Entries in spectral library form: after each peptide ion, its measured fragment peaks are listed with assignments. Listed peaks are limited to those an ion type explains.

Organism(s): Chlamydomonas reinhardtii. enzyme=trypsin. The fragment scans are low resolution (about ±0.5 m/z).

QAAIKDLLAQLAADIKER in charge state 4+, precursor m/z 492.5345
```
273.31 999 y4++;
304.23 122 y2+;
348.73 86 y9+++;
372.38 234 y10+++;
401.92 281 y7++;
410.10 79 y11+++;
432.32 146 y3+;
458.49 438 y8++;
518.01 73 b10-H2O++;
522.54 558 y9++;
528.91 162 y14+++;
558.09 977 y10++;
590.35 373 y16+++;
614.53 459 y11++;
671.03 114 y12++;
703.15 1000 b14-H2O++;
723.45 183 b7-NH3+;
724.43 99 b7-NH3+ M+1;
728.64 96 y13++;
836.54 131 b8-NH3+
```
ID confidence: 0.99

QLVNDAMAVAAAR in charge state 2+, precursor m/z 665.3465
```
317.19 88 y3+;
388.27 389 y4+;
487.33 177 y5+;
553.37 165 b5-NH3+;
558.36 301 y6+;
559.29 142 y6+ M+1;
624.33 205 b6-NH3+;
656.35 1000 prec-H2O++;
689.39 236 y7+;
690.37 126 y7+ M+1;
755.45 123 b7-NH3+;
760.47 185 y8+;
826.44 152 b8-NH3+;
827.46 88 b8-NH3+ M+1;
875.49 124 y9+;
925.49 135 b9-NH3+;
989.56 196 y10+;
990.56 129 y10+ M+1;
1088.61 168 y11+
```
ID confidence: 0.99

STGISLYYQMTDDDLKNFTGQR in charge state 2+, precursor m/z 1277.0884
```
722.41 465 y6+ or b7+;
963.66 1000 y8+;
1078.72 581 y9+;
1098.41 570 y18++;
1183.02 358 y20++;
1193.67 751 y10+;
1194.74 378 y10+ M+1;
1308.69 372 y11+;
1409.74 780 y12+;
1540.84 707 y13+;
1651.82 361 y14-NH3+;
1668.84 354 y14+;
1831.96 843 y15+;
1832.91 416 y15+ M+1;
1995.15 391 y16+
```
ID confidence: 0.99